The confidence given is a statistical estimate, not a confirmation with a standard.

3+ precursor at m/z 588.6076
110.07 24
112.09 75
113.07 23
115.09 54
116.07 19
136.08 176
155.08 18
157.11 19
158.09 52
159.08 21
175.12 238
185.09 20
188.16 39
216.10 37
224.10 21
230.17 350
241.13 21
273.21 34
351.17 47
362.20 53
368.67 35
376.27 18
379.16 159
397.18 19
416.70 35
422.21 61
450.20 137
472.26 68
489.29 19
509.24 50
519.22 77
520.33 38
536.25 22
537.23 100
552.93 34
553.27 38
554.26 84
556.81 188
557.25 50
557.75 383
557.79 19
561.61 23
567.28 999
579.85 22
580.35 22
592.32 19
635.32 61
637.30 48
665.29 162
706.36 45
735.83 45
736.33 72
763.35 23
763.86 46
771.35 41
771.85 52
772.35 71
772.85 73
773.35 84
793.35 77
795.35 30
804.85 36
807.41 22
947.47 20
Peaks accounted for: 112.09 (Imm-R-NH3); 136.08 (Imm-Y); 157.11 (y1-H2O); 158.09 (y1-NH3); 175.12 (y1); 230.17 (intact tag); 351.17 (a1); 362.20 (y6++); 379.16 (b1); 422.21 (a2); 450.20 (b2); 472.26 (y4-NH3); 489.29 (y4); 509.24 (a3); 519.22 (b3-H2O); 537.23 (b3); 567.28 (p-CH4SO+++); 635.32 (y5-NH3); 637.30 (a4); 665.29 (b4); 706.36 (y6-NH3); 736.33 (b5); 793.35 (b6); 795.35 (b13++); 807.41 (y7-NH3)
Candidate: [TMT6plex]-C[Methylthio]ASQAGM[Oxidation]TAYGTRR
Certainty: 99%
Chemical formula: C67[13C]4H119N22[15N]O23S3
Theoretical neutral mass: 1762.8116 Da
Precursor error: -6.0 ppm
Bond coverage: 9 of 13
Precursor neutral mass: 1762.801 Da

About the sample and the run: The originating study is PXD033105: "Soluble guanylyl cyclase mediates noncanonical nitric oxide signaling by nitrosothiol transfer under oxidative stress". Organisms in this study: Mus musculus and Rattus norvegicus. Proteins digested with trypsin, TMT 10-plex labelled, pooled, high-pH RP fractionated; biotinylated (formerly S-nitrosated) peptides enriched by avidin affinity; nano-LC C18 on Orbitrap, data-dependent CID MS/MS. Protein digestion was performed with trypsin. Analysis was carried out on Q Exactive HF.